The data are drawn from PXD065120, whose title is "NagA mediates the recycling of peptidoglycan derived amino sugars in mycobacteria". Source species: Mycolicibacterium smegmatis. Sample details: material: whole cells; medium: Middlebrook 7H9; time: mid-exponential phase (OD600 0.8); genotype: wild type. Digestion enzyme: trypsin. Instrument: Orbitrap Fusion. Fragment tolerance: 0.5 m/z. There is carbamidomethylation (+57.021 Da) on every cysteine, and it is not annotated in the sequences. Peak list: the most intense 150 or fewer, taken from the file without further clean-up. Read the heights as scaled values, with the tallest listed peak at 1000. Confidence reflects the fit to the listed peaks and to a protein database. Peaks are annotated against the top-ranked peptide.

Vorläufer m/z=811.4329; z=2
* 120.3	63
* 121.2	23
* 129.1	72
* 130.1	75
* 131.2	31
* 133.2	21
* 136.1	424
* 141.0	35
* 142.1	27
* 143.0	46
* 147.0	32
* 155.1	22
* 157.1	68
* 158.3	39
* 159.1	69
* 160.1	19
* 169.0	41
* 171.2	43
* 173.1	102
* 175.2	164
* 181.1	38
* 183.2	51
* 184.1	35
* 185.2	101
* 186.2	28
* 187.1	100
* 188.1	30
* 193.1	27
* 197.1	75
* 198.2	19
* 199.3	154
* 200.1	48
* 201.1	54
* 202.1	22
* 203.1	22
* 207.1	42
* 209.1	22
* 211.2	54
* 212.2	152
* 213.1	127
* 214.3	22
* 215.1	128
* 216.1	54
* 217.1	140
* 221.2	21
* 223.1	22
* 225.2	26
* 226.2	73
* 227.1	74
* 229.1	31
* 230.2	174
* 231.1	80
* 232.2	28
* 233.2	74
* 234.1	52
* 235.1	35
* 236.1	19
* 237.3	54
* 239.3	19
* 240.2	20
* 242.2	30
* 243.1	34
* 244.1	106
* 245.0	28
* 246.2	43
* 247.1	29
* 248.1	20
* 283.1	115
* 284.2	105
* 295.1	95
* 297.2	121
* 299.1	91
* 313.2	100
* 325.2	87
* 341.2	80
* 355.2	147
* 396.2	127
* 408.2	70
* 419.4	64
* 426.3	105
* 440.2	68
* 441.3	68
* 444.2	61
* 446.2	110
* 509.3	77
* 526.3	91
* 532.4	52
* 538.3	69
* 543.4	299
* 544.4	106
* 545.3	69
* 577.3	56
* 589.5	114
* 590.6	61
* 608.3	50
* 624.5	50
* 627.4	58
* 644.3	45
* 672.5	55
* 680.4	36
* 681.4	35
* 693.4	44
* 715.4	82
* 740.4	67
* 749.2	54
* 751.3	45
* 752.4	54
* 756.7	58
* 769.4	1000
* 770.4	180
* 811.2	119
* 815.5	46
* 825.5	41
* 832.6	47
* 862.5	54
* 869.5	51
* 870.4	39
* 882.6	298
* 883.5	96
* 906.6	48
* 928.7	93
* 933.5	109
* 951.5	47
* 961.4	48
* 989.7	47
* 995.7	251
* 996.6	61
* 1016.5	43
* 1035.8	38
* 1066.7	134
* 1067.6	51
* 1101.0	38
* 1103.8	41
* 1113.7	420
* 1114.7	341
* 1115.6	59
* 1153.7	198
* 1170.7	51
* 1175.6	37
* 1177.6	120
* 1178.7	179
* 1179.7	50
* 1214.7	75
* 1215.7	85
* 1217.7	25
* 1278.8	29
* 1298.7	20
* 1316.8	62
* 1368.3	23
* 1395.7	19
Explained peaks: 175.2 = y(1) +R | 446.2 = y(4) +TGI | 543.4 = y(5) +P | 672.5 = y(6) +E | 769.4 = y(7) +P | 882.6 = y(8) +L | 995.7 = y(9) +L | 1066.7 = y(10) +A | 1153.7 = y(11) +S | 1316.8 = y(12) +Y | 627.4 = b(6) | 157.1 = y(1)-H2O | 526.3 = y(5)-NH3 | 752.4 = y(7)-NH3 | 538.3 = b(5)-H2O | 441.3 = a(4) | 825.5 = a(8) | 136.1 = imm Y | 544.4 = y(5) isotope | 770.4 = y(7) isotope | 883.5 = y(8) isotope | 996.6 = y(9) isotope | 1067.6 = y(10) isotope
Interpretation: AAYYSALLPEPTGIR - very high, 99%
PTMs: none | Elemental formula: C75H116N18O22 | Calculated monoisotopic mass: 1620.8512 Da | Precursor error: +0.1 ppm | Intensity explained: 32% | Backbone bonds with an ion: 10 of 14 | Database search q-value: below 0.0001 | Measured neutral mass: 1620.851 Da | Residues the ladder does not order: A1-Y3, T12-I14